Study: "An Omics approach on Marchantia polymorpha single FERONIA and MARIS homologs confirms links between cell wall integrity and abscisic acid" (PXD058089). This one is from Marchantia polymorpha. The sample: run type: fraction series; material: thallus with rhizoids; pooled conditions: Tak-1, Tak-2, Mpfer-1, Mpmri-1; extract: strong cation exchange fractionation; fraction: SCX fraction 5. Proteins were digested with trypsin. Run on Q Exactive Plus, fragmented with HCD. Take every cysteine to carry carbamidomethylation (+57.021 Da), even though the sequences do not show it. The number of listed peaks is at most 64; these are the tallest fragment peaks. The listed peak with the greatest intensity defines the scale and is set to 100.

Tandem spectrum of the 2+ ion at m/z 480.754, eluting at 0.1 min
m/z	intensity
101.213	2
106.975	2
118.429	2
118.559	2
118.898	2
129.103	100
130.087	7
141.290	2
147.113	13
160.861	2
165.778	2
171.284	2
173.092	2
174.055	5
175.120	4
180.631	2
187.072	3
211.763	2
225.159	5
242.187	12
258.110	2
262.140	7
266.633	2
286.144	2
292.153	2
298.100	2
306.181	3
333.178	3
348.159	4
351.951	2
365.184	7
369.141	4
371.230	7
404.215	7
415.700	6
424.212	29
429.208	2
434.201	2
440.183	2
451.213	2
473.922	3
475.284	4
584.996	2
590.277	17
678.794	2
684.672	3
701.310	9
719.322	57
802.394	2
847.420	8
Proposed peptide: LKEGEAADK (near certain, 99%)
Elemental formula: C40H69N11O16
Theoretical neutral mass: 959.4924 Da
Share of listed intensity explained: 77%
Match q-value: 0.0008
From protein: W2 domain-containing protein (AXG93_685s1060, A0A176WF14)
Residues: 304-312
Protein's organism: Marchantia polymorpha
Precursor neutral mass: 959.493 Da
Assigned peaks: y1-H2O 129.103, y7 719.322, y8(2+) 424.212, y6 590.277, y1 147.113, b2 242.187, y7-H2O 701.310, y8 847.420, y1-NH3 130.087, y4 404.215, y2 262.140, b3 371.230, y8-NH3(2+) 415.700, b2-NH3 225.159, EG internal 187.072, y3 333.178, GEA internal 258.110